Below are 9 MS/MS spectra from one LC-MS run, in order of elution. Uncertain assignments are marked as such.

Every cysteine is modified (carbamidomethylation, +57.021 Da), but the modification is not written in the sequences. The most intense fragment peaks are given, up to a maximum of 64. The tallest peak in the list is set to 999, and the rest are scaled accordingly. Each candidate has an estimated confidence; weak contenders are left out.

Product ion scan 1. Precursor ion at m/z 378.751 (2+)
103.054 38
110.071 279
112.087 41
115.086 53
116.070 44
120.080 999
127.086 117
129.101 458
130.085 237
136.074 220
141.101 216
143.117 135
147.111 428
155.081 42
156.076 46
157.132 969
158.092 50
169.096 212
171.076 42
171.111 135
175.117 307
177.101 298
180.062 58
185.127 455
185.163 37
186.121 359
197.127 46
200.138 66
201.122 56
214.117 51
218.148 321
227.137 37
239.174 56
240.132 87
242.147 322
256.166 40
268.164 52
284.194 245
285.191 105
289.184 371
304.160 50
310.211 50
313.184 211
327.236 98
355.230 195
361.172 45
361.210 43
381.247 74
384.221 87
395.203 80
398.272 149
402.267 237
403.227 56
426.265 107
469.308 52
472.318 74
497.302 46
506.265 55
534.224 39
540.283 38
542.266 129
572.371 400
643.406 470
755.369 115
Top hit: IAGILAAK (very strong, 98%)
Mods: none; Explained intensity: 51%; Order not fixed by the main ion series: none
Labelled peaks: 129.101: y1-H2O | 130.085: y1-NH3 | 143.117: int(GI-CO) | 147.111: y1 | 157.132: a2 | 171.111: int(GI) | 185.127: b2 | 200.138: y2-H2O | 201.122: y2-NH3 | 218.148: y2 | 242.147: b3 | 284.194: int(GIL) | 289.184: y3 | 327.236: a4 | 355.230: b4 | 402.267: y4 | 572.371: y6 | 643.406: y7

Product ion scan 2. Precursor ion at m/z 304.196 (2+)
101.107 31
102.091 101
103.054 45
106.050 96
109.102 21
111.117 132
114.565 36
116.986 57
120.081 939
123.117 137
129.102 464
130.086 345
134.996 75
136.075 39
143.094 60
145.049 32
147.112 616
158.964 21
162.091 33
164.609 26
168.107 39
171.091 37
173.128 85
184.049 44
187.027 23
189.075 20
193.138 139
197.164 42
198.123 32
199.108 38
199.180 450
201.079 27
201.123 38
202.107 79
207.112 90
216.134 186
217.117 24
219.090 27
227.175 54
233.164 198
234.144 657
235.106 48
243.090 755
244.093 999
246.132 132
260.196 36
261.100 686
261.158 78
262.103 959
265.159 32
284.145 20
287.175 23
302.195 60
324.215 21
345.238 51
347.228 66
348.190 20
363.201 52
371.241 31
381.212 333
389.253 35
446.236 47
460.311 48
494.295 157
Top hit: no peptide assigned

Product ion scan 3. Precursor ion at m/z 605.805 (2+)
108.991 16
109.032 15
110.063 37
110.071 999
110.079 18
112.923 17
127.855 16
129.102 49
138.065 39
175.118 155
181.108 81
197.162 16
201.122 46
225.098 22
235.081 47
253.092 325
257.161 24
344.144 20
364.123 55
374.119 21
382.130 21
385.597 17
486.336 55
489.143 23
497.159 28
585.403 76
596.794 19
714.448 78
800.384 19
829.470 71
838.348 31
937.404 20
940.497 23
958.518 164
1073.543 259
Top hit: none found

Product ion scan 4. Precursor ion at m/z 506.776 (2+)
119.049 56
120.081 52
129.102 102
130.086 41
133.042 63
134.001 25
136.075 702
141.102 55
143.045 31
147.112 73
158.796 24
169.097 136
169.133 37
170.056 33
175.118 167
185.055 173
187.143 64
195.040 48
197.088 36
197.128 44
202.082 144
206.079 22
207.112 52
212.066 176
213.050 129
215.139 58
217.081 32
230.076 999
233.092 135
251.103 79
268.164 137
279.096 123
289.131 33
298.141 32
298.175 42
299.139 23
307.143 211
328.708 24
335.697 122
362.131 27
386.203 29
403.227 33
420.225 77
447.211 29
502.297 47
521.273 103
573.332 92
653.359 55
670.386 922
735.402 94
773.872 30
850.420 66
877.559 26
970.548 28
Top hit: DNIPAVVER (very strong, 98%)
Mods: none; Explained intensity: 52%; Order not fixed by the main ion series: D1-N2, V7-E8
Labelled peaks: 141.102: int(PA-CO) | 169.097: int(PA) | 175.118: y1 | 202.082: a2 | 212.066: b2-H2O | 213.050: b2-NH3 | 230.076: b2 | 268.164: int(PAV) | 335.697: y6²⁺ | 386.203: y3-NH3 | 403.227: y3 | 502.297: y4 | 573.332: y5 | 653.359: y6-NH3 | 670.386: y6

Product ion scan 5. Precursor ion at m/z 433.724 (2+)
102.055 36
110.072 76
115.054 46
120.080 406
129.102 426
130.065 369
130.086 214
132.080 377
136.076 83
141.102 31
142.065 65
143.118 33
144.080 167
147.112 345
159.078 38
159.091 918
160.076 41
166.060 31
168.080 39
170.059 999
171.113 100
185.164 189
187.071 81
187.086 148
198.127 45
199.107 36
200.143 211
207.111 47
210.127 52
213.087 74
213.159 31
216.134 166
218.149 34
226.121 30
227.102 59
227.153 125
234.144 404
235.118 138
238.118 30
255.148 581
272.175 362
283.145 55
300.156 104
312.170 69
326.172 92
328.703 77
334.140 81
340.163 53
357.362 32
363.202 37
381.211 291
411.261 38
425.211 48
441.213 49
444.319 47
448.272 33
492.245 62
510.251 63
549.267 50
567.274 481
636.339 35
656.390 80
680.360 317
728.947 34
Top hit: WLGEFSK (very strong, 99%)
Mods: none; Explained intensity: 51%; From protein: Ubiquitin carboxyl-terminal hydrolase (DASC09_002080, A0AAV5QDI7); Order not fixed by the main ion series: none
Labelled peaks: 102.055: imm E | 120.080: imm F | 129.102: y1-H2O | 130.086: y1-NH3 | 143.118: int(LG-CO) | 147.112: y1 | 159.091: imm W | 171.113: int(LG) | 187.071: int(GE) | 216.134: y2-H2O | 234.144: y2 | 272.175: a2 | 300.156: int(LGE) | 334.140: int(GEF) | 363.202: y3-H2O | 381.211: y3 | 425.211: precursor-NH3²⁺ | 492.245: y4-H2O | 510.251: y4 | 549.267: y5-H2O | 567.274: y5 | 680.360: y6

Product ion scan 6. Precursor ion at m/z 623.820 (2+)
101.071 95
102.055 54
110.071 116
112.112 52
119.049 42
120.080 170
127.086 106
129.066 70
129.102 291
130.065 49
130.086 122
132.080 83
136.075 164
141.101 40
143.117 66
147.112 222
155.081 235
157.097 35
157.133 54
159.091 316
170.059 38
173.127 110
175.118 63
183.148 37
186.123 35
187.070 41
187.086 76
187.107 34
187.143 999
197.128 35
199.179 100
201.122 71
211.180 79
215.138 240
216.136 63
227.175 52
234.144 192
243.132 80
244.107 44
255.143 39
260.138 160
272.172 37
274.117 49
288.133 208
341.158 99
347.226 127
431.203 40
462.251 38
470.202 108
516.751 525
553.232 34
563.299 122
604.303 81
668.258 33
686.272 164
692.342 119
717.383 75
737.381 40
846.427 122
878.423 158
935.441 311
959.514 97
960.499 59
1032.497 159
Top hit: TWIEISGTSPR (strong, 85%)
Mods: none; Explained intensity: 16%; From protein: Translocon subunit (DASC09_047090, A0AAV5QRL8); Order not fixed by the main ion series: T1-W2, S6-S9
Labelled peaks: 102.055: imm E | 159.091: imm W | 175.118: y1 | 255.143: y2-NH3 | 260.138: a2 | 272.172: y2 | 288.133: b2 | 604.303: y6 | 717.383: y7 | 846.427: y8 | 959.514: y9

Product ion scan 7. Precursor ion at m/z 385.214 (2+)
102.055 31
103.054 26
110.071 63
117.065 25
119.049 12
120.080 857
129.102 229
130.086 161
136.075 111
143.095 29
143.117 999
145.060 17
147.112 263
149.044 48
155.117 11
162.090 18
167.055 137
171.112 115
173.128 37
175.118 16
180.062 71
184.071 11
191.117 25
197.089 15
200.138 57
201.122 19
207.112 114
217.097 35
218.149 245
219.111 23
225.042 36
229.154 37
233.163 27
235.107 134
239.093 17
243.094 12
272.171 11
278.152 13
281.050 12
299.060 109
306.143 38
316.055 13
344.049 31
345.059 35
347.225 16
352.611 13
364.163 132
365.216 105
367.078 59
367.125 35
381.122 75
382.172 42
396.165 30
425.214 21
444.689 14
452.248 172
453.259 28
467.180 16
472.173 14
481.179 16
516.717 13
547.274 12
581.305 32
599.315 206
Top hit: GLFSFAK (strong, 90%)
Mods: none; Explained intensity: 74%; Order not fixed by the main ion series: G1-L2
Labelled peaks: 120.080: imm F | 129.102: y1-H2O | 130.086: y1-NH3 | 143.117: a2 | 147.112: y1 | 171.112: b2 | 191.117: int(FA-CO) | 200.138: y2-H2O | 201.122: y2-NH3 | 207.112: int(FS-CO) | 217.097: int(FS-H2O) | 218.149: y2 | 219.111: int(FA) | 235.107: int(FS) | 306.143: int(SFA) | 364.163: int(FSF-H2O) | 365.216: y3 | 382.172: int(FSF) | 452.248: y4 | 581.305: y5-H2O | 599.315: y5

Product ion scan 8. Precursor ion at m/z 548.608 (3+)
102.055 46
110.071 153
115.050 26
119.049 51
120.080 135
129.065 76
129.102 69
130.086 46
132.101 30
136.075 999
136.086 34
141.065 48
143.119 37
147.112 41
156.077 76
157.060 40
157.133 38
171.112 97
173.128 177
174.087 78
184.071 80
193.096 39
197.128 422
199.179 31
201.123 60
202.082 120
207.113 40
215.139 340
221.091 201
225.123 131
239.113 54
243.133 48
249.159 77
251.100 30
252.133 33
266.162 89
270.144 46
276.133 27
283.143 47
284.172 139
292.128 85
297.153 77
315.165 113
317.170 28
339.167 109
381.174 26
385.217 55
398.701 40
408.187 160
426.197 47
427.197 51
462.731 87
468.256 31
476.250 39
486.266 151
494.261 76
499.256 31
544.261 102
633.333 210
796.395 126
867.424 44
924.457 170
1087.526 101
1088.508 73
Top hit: no confident match

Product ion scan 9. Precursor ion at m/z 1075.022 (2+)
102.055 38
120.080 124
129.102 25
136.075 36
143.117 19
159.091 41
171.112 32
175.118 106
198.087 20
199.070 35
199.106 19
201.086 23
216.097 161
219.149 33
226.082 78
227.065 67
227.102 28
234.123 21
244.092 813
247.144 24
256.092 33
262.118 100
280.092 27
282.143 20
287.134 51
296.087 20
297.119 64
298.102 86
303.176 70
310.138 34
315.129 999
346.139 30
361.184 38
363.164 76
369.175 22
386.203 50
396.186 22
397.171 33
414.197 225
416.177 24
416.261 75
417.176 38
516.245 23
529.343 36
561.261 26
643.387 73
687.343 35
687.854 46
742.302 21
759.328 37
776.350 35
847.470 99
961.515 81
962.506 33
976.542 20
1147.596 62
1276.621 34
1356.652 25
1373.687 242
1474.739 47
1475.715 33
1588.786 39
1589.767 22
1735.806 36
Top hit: no confident match

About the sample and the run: Peptides were produced with trypsin as the protease. Tandem mass spectra were obtained on Q Exactive by means of HCD fragmentation.